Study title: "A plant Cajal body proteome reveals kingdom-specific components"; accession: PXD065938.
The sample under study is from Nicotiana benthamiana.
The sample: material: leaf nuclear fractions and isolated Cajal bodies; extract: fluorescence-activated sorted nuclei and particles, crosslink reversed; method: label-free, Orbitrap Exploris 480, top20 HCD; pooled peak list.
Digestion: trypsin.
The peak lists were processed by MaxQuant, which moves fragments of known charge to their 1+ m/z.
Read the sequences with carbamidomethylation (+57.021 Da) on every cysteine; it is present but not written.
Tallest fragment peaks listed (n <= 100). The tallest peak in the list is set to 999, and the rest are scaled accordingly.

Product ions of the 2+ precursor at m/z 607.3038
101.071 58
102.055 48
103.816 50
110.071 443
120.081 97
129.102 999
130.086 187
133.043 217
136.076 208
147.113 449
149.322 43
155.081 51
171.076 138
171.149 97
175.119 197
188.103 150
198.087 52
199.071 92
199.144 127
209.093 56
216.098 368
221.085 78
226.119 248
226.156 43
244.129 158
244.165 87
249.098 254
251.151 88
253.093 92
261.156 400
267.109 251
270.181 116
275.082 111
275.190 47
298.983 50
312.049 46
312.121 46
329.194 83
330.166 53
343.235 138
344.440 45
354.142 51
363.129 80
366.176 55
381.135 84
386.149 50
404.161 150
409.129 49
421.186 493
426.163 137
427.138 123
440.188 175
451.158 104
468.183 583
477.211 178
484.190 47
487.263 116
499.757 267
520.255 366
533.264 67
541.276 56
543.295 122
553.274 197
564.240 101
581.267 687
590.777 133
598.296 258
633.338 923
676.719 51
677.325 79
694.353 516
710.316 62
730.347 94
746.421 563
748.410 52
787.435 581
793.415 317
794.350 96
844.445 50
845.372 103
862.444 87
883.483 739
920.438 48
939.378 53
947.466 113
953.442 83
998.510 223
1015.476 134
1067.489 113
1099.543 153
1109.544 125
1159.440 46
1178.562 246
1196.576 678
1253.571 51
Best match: NTDHIIVCNK
Confidence: almost certain
Mods: only the fixed ones | Molecular formula: C50H84N16O17S | Calculated monoisotopic mass: 1212.5921 Da | Bond coverage: 9 of 9 | Neutral mass: 1212.593 Da | Residues the ladder does not order: none
Identified fragments: 147.113 is y1, 261.156 is y2, 421.186 is y3, 520.255 is y4, 633.338 is y5, 746.421 is y6, 883.483 is y7, 998.510 is y8, 499.757 is y8²⁺, 1099.543 is y9, 216.098 is b2, 468.183 is b4, 581.267 is b5, 694.353 is b6, 793.415 is b7, 953.442 is b8, 1067.489 is b9, 129.102 is y1-H2O, 130.086 is y1-NH3, 244.129 is y2-NH3, 404.161 is y3-NH3, 541.276 is y9-H2O²⁺, 198.087 is b2-H2O, 199.071 is b2-NH3, 451.158 is b4-NH3, 564.240 is b5-NH3, 677.325 is b6-NH3, 188.103 is a2, 440.188 is a4, 553.274 is a5, 598.296 is parent-H2O²⁺, 251.151 is internal HI, 253.093 is internal DH, 275.082 is internal CN, 354.142 is internal TDH, 366.176 is internal DHI, 110.071 is imm H, 133.043 is imm C(cam)